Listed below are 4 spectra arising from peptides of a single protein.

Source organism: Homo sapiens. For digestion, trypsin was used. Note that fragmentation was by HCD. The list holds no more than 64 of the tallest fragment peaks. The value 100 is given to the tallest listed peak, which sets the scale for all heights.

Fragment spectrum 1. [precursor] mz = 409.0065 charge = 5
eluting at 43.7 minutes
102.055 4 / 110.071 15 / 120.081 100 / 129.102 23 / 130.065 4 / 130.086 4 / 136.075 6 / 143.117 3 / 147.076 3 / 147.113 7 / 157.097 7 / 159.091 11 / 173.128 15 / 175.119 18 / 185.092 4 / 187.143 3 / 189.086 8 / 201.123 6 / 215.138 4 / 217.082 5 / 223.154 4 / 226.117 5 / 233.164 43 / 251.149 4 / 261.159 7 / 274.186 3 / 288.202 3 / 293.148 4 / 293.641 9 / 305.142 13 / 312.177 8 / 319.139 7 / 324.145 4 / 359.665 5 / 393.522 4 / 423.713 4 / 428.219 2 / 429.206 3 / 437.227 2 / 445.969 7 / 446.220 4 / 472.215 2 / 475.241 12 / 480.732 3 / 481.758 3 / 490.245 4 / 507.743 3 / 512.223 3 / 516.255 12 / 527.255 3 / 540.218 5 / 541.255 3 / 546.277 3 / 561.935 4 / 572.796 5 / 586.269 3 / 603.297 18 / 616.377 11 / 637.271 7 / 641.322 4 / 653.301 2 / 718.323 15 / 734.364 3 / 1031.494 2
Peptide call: FLPSEWHIANKN[+0.9840]QYHR [probable, 95%]
Assignments: [(102.055, "imm E"), (110.071, "imm H"), (120.081, "imm F"), (136.075, "imm Y"), (157.097, "PS-CO internal"), (159.091, "imm W"), (175.119, "y1"), (185.092, "PS internal"), (189.086, "SE-CO internal"), (217.082, "SE internal"), (223.154, "HI-CO internal"), (233.164, "a2"), (251.149, "HI internal"), (261.159, "b2"), (293.641, "y4-NH3++"), (312.177, "y2"), (324.145, "WH internal"), (359.665, "y5++"), (423.713, "y6++"), (429.206, "ANKN[+0.9840] internal"), (437.227, "WHI internal"), (472.215, "y7-NH3++"), (475.241, "y3"), (480.732, "y7++"), (507.743, "y8-NH3++"), (516.255, "y8++"), (540.218, "SEWH internal"), (561.935, "y13+++"), (572.796, "y9++"), (586.269, "y4-NH3"), (603.297, "y4"), (637.271, "PSEWH internal"), (641.322, "y10++"), (718.323, "y5"), (734.364, "y11++"), (1031.494, "y8")]

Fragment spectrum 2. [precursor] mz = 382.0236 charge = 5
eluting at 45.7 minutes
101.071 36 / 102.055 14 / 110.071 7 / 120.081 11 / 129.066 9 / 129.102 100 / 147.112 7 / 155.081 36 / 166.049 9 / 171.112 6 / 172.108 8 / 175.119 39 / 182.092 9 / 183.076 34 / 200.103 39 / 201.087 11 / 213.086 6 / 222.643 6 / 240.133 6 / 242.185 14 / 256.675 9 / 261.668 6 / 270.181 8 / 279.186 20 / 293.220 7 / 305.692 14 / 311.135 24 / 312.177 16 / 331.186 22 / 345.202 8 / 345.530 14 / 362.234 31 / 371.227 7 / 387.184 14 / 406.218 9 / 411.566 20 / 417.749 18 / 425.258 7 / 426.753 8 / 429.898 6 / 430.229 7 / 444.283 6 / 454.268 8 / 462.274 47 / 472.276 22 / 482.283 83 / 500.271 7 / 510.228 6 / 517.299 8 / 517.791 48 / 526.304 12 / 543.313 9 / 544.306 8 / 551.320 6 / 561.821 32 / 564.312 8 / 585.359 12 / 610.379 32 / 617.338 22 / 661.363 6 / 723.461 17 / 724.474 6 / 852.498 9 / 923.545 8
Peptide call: LKETLAQAQAELKGLHR [secure, 99%]
Assignments: [(101.071, "imm Q"), (102.055, "imm E"), (110.071, "imm H"), (171.112, "GL internal"), (172.108, "AQ-CO internal"), (175.119, "y1"), (183.076, "AE-H2O internal"), (200.103, "AQ internal"), (201.087, "AE internal"), (242.185, "b2"), (305.692, "y5++"), (312.177, "y2"), (362.234, "y6++"), (371.227, "b3"), (417.749, "y7-H2O++"), (425.258, "y3"), (426.753, "y7++"), (444.283, "a4"), (454.268, "b4-H2O"), (462.274, "y8++"), (472.276, "b4"), (482.283, "y4"), (517.299, "y9-H2O++"), (517.791, "y9-NH3++"), (526.304, "y9++"), (561.821, "y10++"), (585.359, "b5"), (610.379, "y5"), (617.338, "y11-NH3++"), (661.363, "y12++"), (723.461, "y6"), (852.498, "y7"), (923.545, "y8")]

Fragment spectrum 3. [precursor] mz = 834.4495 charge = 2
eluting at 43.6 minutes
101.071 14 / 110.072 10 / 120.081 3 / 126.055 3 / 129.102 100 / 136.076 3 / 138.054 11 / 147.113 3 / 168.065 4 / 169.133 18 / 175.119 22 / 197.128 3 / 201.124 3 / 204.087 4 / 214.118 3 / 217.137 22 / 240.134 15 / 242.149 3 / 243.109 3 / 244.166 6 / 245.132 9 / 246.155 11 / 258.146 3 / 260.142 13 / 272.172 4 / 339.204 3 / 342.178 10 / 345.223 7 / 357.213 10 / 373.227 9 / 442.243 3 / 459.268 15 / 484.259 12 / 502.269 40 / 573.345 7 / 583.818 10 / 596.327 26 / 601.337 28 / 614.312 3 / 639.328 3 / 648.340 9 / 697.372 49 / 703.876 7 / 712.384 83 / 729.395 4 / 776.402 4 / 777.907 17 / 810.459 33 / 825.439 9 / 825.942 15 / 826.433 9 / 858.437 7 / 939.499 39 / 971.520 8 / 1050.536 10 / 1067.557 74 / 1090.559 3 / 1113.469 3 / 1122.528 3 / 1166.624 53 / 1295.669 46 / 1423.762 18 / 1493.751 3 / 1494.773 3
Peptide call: LMKEVQEITHNVAR [secure, 99%]
Assignments: [(101.071, "imm Q"), (110.072, "imm H"), (175.119, "y1"), (214.118, "NV internal"), (217.137, "a2"), (240.134, "KE-H2O internal"), (245.132, "b2"), (246.155, "y2"), (258.146, "KE internal"), (260.142, "MK internal"), (339.204, "KEV-H2O internal"), (345.223, "y3"), (357.213, "KEV internal"), (373.227, "b3"), (442.243, "y4-NH3"), (459.268, "y4"), (484.259, "b4-H2O"), (502.269, "b4"), (573.345, "a5"), (583.818, "y10++"), (596.327, "y5"), (601.337, "b5"), (639.328, "y11-H2O++"), (648.340, "y11++"), (697.372, "y6"), (703.876, "y12-NH3++"), (712.384, "y12++"), (729.395, "b6"), (777.907, "y13++"), (810.459, "y7"), (825.439, "prec-H2O++"), (825.942, "prec-NH3++"), (858.437, "b7"), (939.499, "y8"), (971.520, "b8"), (1050.536, "y9-NH3"), (1067.557, "y9"), (1166.624, "y10"), (1295.669, "y11"), (1423.762, "y12")]

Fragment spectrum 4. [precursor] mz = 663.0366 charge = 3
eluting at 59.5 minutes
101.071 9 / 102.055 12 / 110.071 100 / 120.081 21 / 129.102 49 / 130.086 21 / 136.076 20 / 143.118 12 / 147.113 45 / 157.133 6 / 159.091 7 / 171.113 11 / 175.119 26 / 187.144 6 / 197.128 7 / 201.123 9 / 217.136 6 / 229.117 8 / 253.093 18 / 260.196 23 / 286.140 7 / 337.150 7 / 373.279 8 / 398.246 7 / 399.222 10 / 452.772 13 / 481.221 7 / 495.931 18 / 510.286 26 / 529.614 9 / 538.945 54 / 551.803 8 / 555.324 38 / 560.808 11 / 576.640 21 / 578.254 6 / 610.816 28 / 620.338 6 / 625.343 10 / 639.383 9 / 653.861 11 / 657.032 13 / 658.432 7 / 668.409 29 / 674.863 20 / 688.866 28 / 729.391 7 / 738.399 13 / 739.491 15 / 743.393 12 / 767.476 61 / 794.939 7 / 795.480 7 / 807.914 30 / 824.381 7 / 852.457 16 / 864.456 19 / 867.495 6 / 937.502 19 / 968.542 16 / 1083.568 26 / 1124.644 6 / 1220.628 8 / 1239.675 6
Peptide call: RIGIDLVHDTVEHELIK [secure, 99%]
Assignments: [(102.055, "imm E"), (110.071, "imm H"), (129.102, "y1-H2O"), (130.086, "y1-NH3"), (143.118, "IG-CO internal"), (147.113, "y1"), (171.113, "IG internal"), (187.144, "y3++"), (201.123, "TV internal"), (229.117, "ID internal"), (253.093, "HD internal"), (260.196, "y2"), (286.140, "GID internal"), (373.279, "y3"), (399.222, "IGID internal"), (452.772, "b8++"), (510.286, "b9++"), (551.803, "b10-H2O++"), (555.324, "b5"), (560.808, "b10++"), (610.816, "y10++"), (639.383, "y5"), (657.032, "prec-H2O+++"), (668.409, "b6"), (674.863, "b12++"), (743.393, "b13++"), (767.476, "b7"), (807.914, "b14++"), (864.456, "b15++"), (867.495, "y7"), (968.542, "y8"), (1083.568, "y9"), (1220.628, "y10")]

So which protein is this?
Tektin-1 (TEKT1, Q969V4).

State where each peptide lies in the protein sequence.
FLPSEWHIANKNQYHR (11-26), RIGIDLVHDTVEHELIK (122-138), LMKEVQEITHNVAR (337-350), LKETLAQAQAELKGLHR (351-367).

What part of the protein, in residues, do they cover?
Coverage = 64/418 residues = 15%.